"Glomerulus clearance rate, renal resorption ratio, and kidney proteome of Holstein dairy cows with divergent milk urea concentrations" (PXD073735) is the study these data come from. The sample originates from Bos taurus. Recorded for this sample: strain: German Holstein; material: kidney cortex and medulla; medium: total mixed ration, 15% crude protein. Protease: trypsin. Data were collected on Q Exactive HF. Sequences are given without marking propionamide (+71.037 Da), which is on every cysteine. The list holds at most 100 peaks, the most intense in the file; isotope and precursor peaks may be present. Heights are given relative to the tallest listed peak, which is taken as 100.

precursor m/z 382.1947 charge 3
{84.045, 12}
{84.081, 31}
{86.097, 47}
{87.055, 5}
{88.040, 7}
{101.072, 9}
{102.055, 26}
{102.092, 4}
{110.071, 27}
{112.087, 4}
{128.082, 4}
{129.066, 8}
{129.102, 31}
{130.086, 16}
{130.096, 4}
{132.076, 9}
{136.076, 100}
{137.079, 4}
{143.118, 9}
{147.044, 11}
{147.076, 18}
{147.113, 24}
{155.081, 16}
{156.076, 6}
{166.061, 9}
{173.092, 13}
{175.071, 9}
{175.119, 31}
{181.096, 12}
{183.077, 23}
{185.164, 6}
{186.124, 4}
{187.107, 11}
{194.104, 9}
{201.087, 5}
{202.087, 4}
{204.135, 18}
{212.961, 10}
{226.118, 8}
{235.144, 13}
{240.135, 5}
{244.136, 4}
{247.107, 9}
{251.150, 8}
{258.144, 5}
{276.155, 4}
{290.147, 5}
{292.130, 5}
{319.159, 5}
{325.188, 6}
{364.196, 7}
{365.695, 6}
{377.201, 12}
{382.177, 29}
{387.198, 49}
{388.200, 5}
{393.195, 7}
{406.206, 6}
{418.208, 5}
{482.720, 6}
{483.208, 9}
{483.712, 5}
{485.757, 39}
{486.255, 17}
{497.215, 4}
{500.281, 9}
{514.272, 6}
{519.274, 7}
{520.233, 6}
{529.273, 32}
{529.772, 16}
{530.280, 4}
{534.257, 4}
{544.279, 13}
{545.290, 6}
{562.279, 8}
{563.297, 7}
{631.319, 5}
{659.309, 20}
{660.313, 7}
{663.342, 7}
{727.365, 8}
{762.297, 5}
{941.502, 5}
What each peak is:
- y1, 175.119
- y2, 290.147
- y3, 387.198
- y3++, 194.104
- y7, 727.365
- y7++, 364.196
- y9++, 485.757
- y10++, 529.273
- b2, 175.071
- b4, 418.208
- b7, 659.309
- a2, 147.076
- a7, 631.319
- imm D, 88.040
- imm R-NH3, 112.087
- y3 M+1, 388.200
- y9++ M+1, 486.255
- y10++ M+1, 529.772
- b7 M+1, 660.313
Peptide candidates:
* SSSRPSGVPDR (very strong, 99%)
PTMs: none
Chemical formula: C45H77N17O18
Precursor error: -0.9 ppm
Matched intensity: 28%
Precursor neutral mass: 1143.562 Da
Termini: one end was not made by the enzyme